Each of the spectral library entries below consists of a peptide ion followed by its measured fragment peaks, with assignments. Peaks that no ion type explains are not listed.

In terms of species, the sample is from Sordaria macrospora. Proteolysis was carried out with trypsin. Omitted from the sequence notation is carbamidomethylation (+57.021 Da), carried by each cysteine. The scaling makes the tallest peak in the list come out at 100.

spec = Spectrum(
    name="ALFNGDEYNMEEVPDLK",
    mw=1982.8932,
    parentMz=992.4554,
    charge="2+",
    peak_list={147.110: (5, "y1"), 157.134: (12, "a2"), 172.072: (3, "int NG"), 185.128: (12, "b2"), 213.088: (8, "int PD"), 234.123: (2, "int FN-CO"), 242.186: (2, "y2-H2O"), 260.197: (28, "y2"), 262.120: (8, "int FN"), 287.099: (2, "int NGD"), 319.140: (3, "int FNG"), 326.170: (8, "int EVP"), 332.197: (3, "b3"), 375.225: (4, "y3"), 434.166: (4, "int FNGD"), 454.266: (5, "y4-H2O"), 472.277: (100, "y4"), 486.235: (2, "b5-NH3"), 504.175: (3, "int NMEE"), 538.199: (1, "int EYNM"), 571.346: (16, "y5"), 600.273: (1, "b6-H2O"), 601.262: (4, "b6-NH3"), 618.290: (2, "b6"), 682.375: (3, "y6-H2O"), 700.390: (9, "y6"), 829.431: (11, "y7"), 893.370: (1, "b8-NH3"), 960.470: (10, "y8"), 1057.486: (3, "y9-NH3"), 1074.519: (19, "y9"), 1155.475: (2, "b10"), 1237.583: (18, "y10"), 1348.594: (3, "y11-H2O"), 1366.621: (12, "y11"), 1481.664: (7, "y12"), 1538.657: (17, "y13"), 1635.684: (2, "y14-NH3"), 1652.719: (11, "y14")}
)
Match probability: 99%

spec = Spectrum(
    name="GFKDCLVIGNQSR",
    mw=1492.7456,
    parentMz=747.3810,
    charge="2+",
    peak_list={120.081: (7, "immonium F"), 175.119: (10, "y1"), 177.102: (12, "a2"), 205.096: (2, "b2"), 244.130: (5, "int KD"), 262.149: (4, "y2"), 274.121: (2, "int CL"), 276.062: (4, "int DC"), 276.171: (5, "int FK"), 315.179: (4, "b3-H2O"), 333.190: (5, "b3"), 373.188: (5, "y3-NH3"), 389.148: (10, "int DCL"), 390.209: (5, "y3"), 404.159: (2, "int KDC"), 430.207: (9, "b4-H2O"), 448.217: (25, "b4"), 504.252: (7, "y4"), 544.243: (4, "y5-NH3"), 561.274: (80, "y5"), 608.252: (9, "b5"), 645.333: (24, "y11(2+)"), 674.358: (84, "y6"), 693.335: (7, "a6"), 703.317: (2, "b6-H2O"), 718.865: (3, "y12(2+)"), 721.332: (15, "b6"), 773.426: (74, "y7"), 802.386: (1, "b7-H2O"), 820.400: (20, "b7"), 886.512: (43, "y8"), 933.493: (12, "b8"), 1029.504: (1, "y9-NH3"), 1046.540: (66, "y9"), 1143.548: (2, "y10-H2O"), 1161.569: (100, "y10"), 1289.662: (8, "y11")}
)
Match probability: 99%

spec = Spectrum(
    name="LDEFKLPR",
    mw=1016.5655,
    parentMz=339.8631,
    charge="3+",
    peak_list={84.045: (2, "immonium E-H2O"), 84.081: (6, "immonium K-NH3"), 86.097: (100, "immonium L/I"), 88.040: (2, "immonium D"), 102.056: (3, "immonium E"), 120.081: (25, "immonium F"), 175.119: (13, "y1"), 201.124: (4, "a2"), 217.082: (24, "int DE-CO"), 229.118: (5, "b2"), 245.077: (23, "int DE"), 255.145: (5, "y2-NH3"), 257.180: (2, "y4(2+)"), 272.171: (39, "y2"), 276.170: (9, "int FK"), 330.713: (11, "y5(2+)"), 358.162: (2, "b3"), 385.256: (42, "y3"), 386.227: (7, "y6-H2O(2+)"), 392.145: (1, "int DEF"), 395.237: (3, "y6(2+)"), 443.741: (1, "y7-H2O(2+)"), 444.234: (2, "y7-NH3(2+)"), 452.748: (20, "y7(2+)"), 496.329: (1, "y4-NH3"), 513.351: (39, "y4"), 633.325: (3, "b5"), 660.420: (30, "y5")}
)
Match probability: 99%